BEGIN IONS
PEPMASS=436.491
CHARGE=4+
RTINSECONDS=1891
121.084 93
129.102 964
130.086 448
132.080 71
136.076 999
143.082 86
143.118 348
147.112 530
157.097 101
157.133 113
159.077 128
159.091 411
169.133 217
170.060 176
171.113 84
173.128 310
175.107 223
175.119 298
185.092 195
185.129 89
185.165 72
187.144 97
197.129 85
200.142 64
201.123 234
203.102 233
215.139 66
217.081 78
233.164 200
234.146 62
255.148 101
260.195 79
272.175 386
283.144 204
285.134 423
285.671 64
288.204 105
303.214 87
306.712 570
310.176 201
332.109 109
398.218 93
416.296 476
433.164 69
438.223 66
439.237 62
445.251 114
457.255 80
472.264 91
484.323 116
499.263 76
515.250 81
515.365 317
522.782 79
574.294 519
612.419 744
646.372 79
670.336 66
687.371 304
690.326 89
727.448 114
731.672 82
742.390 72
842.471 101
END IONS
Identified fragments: {"147.112": "y1 +K", "303.214": "y2 +R", "416.296": "y3 +I", "515.365": "y4 +V", "612.419": "y5 +P", "306.712": "y5++", "727.448": "y6 +D", "842.471": "y7 +D", "472.264": "y8++ +T", "522.782": "y9++ +T", "398.218": "b3 +IFH", "499.263": "b4 +T", "129.102": "y1-H2O", "130.086": "y1-NH3", "200.142": "y3-NH3++", "233.164": "a2", "332.109": "int. TDD"}
Suggested sequence: IFHTVTTTDDPVIRK (confidence 99%)
Modified residues: none
Calculated monoisotopic mass: 1741.9363 Da
Matched intensity: 38%
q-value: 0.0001
From protein: Eukaryotic translation initiation factor 3 subunit D (EIF3D, O15371)
Location: 223-237
Organism: Homo sapiens

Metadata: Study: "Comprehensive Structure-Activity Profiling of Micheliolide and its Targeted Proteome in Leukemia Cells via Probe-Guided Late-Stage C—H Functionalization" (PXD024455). Sample source (organism): Homo sapiens. The protease here was trypsin. MS/MS on Q Exactive Plus, fragmentation by HCD.